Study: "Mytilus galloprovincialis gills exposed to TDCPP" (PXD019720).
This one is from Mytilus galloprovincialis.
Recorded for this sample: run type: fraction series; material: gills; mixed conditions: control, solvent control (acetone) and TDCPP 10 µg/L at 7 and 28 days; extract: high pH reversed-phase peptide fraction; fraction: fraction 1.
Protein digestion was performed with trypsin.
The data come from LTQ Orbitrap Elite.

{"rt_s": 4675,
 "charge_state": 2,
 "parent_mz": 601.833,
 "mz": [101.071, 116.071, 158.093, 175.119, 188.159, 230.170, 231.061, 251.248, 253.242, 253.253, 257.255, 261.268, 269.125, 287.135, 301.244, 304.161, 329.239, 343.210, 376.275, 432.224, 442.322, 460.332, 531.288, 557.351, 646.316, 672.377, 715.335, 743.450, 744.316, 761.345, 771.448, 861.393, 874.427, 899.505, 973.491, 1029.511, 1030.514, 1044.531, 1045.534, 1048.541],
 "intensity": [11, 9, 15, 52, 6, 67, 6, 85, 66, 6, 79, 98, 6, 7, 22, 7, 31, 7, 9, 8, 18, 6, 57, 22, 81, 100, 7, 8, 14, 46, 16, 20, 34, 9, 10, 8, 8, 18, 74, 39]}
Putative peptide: (tmt)-VLN(deam)DVQER
Confidence: 0.99
Share of listed intensity explained: 53%
Protein: RNA helicase (MGAL_10B028600, A0A8B6HFM6)
Taxon: Mytilus galloprovincialis
Stretches of unproven order: none
Peak identities: b4 = 672.377 | y5 = 646.316 | cleaved tag = 230.170 | y4 = 531.288 | y1 = 175.119 | y6 = 761.345 | y7 = 874.427 | b1 = 329.239 | a1 = 301.244 | b3 = 557.351 | b2 = 442.322 | b5 = 771.448 | y1-17 = 158.093 | y6-17 = 744.316 | imm(Q) = 101.071 | b6 = 899.505 | a5 = 743.450 | y3 = 432.224 | y2-17 = 287.135 | y2 = 304.161 | internal N(deam)D = 231.061